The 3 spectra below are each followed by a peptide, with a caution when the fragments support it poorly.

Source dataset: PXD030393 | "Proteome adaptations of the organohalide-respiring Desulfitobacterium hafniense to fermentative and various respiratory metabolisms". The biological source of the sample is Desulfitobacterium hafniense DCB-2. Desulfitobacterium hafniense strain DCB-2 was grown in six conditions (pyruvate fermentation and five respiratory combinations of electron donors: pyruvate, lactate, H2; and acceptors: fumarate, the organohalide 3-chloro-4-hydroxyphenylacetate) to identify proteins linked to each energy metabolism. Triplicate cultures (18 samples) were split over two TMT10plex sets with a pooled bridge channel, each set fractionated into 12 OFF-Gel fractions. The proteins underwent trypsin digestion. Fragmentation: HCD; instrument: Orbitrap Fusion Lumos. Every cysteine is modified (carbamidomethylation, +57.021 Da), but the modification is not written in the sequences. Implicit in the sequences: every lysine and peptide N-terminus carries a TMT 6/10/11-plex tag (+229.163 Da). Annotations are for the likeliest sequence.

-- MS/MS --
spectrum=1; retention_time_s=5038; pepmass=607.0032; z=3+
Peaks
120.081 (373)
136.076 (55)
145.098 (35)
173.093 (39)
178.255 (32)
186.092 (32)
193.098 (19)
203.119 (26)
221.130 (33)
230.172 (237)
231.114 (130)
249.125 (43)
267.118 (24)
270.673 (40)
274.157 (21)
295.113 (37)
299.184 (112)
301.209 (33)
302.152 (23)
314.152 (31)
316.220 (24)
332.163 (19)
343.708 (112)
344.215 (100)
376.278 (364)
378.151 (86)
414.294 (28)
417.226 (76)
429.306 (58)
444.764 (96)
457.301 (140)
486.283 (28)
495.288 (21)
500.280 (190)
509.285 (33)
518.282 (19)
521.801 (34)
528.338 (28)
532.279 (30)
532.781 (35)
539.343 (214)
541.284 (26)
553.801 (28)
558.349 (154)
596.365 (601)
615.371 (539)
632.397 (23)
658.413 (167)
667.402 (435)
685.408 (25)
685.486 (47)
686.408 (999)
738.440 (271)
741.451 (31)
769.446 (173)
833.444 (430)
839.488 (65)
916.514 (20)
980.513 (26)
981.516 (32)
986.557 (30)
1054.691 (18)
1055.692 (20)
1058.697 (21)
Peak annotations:
- y1, 376.278
- y2, 539.343
- y3, 596.365
- y4, 667.402
- y5, 738.440
- y6, 839.488
- y7, 986.557
- b1, 344.215
- b2, 457.301
- b3, 558.349
- b4, 615.371
- b5, 686.408
- b6, 833.444
- b7, 980.513
- b6-64, 769.446
- b7-64, 916.514
- a1, 316.220
- a2, 429.306
- a5, 658.413
- int TA-28, 145.098
- int TA, 173.093
- int FT-28, 221.130
- int FT-18, 231.114
- int FT, 249.125
- int M(ox)F-28, 267.118
- int M(ox)F, 295.113
- imm. F, 120.081
- imm. Y, 136.076
- tag ion, 230.172
- b7 isotope, 981.516
Proposed sequence: NITGAM(ox)FTAAGYK
Confidence: near certain
Runners-up: n/a
Modifications: oxidation on M6 | Calculated mass: 1817.9752 Da | Neutral mass: 1817.988 Da

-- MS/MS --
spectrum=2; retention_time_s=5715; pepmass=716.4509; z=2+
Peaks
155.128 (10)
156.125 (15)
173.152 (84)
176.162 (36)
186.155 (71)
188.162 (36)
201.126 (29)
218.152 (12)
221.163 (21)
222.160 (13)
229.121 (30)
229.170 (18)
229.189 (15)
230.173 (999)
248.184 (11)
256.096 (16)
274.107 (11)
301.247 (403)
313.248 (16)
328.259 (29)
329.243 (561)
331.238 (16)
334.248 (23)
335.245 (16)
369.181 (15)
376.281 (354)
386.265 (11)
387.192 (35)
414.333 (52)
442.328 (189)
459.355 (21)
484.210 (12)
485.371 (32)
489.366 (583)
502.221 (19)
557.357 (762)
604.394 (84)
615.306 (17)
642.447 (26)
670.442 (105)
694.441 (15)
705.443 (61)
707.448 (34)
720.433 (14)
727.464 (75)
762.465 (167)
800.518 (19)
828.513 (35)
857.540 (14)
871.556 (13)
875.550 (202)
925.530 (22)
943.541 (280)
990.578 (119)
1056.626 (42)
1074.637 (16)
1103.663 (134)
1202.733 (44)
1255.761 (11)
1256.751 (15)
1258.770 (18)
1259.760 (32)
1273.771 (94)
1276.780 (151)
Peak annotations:
- y1, 376.281
- y2, 489.366
- y3, 604.394
- y4, 705.443
- y5, 762.465
- y6, 875.550
- y7, 990.578
- y8, 1103.663
- b1, 329.243
- b2, 442.328
- b3, 557.357
- b4, 670.442
- b5, 727.464
- b6, 828.513
- b7, 943.541
- b8, 1056.626
- y6-18, 857.540
- b7-18, 925.530
- a1, 301.247
- a2, 414.333
- a4, 642.447
- a6, 800.518
- precursor-18^2, 707.448
- int ID-28, 201.126
- int ID, 229.121
- int GTD-18, 256.096
- int GTD, 274.107
- int DLGT, 387.192
- tag ion, 230.173
Proposed sequence: VIDLGTDIK
Confidence: near certain
Runners-up: n/a
Modifications: only the fixed ones | Calculated mass: 1430.8750 Da | Neutral mass: 1430.887 Da

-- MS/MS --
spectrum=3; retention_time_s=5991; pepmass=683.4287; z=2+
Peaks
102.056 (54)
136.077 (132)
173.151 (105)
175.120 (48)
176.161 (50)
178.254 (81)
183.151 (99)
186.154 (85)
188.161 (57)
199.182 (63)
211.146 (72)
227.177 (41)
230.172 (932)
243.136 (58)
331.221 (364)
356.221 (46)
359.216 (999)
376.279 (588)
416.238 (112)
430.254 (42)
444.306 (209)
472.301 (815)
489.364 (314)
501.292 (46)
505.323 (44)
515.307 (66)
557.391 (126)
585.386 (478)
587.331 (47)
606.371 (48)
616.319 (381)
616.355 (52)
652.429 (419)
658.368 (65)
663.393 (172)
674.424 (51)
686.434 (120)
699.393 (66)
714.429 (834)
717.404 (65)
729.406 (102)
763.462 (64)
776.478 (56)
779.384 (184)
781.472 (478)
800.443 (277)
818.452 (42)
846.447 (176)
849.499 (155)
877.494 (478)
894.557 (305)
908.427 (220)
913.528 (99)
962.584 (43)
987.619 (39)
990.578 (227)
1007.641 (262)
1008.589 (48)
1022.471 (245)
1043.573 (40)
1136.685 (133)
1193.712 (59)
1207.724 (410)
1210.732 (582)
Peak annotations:
- y1, 376.279
- y2, 489.364
- y3, 652.429
- y4, 781.472
- y5, 894.557
- y6, 1007.641
- b1, 359.216
- b2, 472.301
- b3, 585.386
- b4, 714.429
- b5, 877.494
- b6, 990.578
- y4-18, 763.462
- a1, 331.221
- a2, 444.306
- a3, 557.391
- a4, 686.434
- a5, 849.499
- a6, 962.584
- precursor-18^2, 674.424
- int LI-28, 199.182
- int LI, 227.177
- int IE, 243.136
- int LIE, 356.221
- imm. E, 102.056
- imm. Y, 136.077
- tag ion, 230.172
Proposed sequence: ELIEYLK
Confidence: toss-up
Runners-up: EIIEYLK (long shot)
I/L variants: identical fragment masses.
Neutral mass: 1364.843 Da